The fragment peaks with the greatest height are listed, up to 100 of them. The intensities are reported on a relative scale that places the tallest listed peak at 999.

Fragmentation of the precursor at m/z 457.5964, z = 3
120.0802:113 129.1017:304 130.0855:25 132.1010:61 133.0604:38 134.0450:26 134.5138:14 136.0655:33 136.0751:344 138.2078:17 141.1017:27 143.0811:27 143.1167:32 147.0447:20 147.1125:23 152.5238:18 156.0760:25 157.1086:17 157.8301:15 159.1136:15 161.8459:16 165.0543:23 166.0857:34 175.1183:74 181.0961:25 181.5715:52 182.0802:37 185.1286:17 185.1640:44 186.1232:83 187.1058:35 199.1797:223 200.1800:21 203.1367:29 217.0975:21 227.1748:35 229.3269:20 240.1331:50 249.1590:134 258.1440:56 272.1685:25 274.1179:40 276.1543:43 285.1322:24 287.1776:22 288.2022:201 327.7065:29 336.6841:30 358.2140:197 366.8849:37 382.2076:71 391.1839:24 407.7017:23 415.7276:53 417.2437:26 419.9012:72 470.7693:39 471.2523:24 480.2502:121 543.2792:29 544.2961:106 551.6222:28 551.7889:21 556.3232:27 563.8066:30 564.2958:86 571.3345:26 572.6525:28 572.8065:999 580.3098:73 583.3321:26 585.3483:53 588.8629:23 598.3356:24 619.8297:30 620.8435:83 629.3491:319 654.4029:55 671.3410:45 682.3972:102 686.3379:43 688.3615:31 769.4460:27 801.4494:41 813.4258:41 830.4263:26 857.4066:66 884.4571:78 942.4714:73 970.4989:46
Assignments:
175.1183,y1
288.2022,y2
417.2437,y3
287.1776,y4 2+
358.2140,y6 2+
415.7276,y7 2+
480.2502,y8 2+
544.2961,y9 2+
572.8065,y10 2+
382.2076,y10 3+
629.3491,y11 2+
419.9012,y11 3+
227.1748,b2
157.1086,y1-H2O
556.3232,y4-NH3
813.4258,y7-NH3
942.4714,y8-NH3
563.8066,y10-H2O 2+
564.2958,y10-NH3 2+
620.8435,y11-NH3 2+
199.1797,a2
143.0811,int AA
186.1232,int GK
240.1331,int KE-H2O
258.1440,int KE
Candidate sequences:
1. LLGKEDAAREIR [99%]
Formula: C58H103N19O19; Theoretical neutral mass: 1369.7678 Da; Backbone bonds with an ion: 10 of 11; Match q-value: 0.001; Protein match: Sequestosome-1 (SQSTM1, Q13501); Protein positions: 10-21; Organism: Homo sapiens; Cleavage: one end was not made by the enzyme; Order not shown by the fragments: none

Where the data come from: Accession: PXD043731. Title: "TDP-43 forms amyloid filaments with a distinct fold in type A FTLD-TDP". This sample is of Homo sapiens origin. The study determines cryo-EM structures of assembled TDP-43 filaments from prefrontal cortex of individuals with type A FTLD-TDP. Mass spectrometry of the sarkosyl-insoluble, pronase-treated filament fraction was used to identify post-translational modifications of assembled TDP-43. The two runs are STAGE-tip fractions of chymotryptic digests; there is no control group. enzyme=chymotrypsin. The instrument was Orbitrap Eclipse, and the fragmentation method was HCD.